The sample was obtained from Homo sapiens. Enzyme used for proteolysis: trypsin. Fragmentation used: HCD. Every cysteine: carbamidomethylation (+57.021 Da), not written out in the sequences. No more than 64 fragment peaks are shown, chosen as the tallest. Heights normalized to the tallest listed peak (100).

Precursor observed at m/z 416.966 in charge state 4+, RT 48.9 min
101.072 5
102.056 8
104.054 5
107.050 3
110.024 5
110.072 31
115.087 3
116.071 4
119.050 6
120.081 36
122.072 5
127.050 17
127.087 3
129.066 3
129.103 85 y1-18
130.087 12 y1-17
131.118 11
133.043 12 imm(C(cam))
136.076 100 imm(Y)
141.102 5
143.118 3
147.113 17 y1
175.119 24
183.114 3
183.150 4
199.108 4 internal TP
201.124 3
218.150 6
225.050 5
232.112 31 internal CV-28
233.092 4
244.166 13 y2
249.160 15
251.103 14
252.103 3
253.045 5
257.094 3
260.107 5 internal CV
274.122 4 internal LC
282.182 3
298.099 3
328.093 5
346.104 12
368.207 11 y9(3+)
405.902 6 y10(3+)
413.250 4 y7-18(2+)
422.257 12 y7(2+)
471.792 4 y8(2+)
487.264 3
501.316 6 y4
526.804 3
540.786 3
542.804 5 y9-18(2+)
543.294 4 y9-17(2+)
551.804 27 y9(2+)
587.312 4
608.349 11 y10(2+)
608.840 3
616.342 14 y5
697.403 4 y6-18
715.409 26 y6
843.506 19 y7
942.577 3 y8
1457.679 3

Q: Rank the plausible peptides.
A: NGDYLCVKVDRTPK (99%)

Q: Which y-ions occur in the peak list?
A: y1, y2, y4, y5, y6, y7, y8, y9 and y10.

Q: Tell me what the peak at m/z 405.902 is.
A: Assignment for m/z 405.902: y10(3+), i.e. the last 10 residues (LCVKVDRTPK), charge 3+.